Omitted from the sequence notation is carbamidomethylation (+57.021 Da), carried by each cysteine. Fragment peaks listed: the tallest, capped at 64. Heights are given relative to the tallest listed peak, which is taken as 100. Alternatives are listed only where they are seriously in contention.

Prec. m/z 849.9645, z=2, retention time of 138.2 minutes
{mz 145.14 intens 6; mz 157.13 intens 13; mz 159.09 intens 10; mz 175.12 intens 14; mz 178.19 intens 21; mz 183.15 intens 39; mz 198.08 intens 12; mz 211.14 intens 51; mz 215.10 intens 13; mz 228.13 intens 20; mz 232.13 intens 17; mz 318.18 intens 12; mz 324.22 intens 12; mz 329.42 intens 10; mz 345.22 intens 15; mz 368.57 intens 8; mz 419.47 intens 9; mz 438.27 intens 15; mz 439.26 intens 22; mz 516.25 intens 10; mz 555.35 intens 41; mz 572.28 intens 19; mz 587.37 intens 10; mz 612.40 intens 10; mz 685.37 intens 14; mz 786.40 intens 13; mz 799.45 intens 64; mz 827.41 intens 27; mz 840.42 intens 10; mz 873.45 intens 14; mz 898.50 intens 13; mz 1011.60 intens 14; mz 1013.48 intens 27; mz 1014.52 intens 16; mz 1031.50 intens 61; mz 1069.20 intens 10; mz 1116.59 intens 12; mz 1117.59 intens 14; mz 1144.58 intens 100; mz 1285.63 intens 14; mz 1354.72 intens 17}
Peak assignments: 157.13: a2, 183.15: int. IP-CO, 211.14: int. IP, 215.10: y2-NH3, 228.13: int. IN, 232.13: y2, 345.22: y3, 438.27: int. PIIN, 516.25: b10++, 555.35: y5, 572.28: b5, 685.37: b6, 1013.48: b10-H2O, 1031.50: b10, 1116.59: a11, 1117.59: a11 isotope, 1144.58: b11, 1354.72: b13
Suggested sequence: AIYHSLGMTGIPIINV - 90%
Molecular formula: C78H127N19O21S
Calculated mass: 1697.9175 Da
Precursor mass error: -1.8 ppm
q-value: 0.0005
Source protein: Sterol carrier protein 2 (SCP2, P22307)
Protein's organism: Homo sapiens

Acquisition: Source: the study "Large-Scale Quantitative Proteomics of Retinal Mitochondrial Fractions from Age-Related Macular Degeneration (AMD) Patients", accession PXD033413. Biological source: Homo sapiens. Recorded for this sample: material: retinal pigment epithelium, organelle-enriched fraction; clinical group: no AMD (Minnesota Grading System stage 1). Digestion enzyme: trypsin. Data acquired on Orbitrap Fusion Lumos.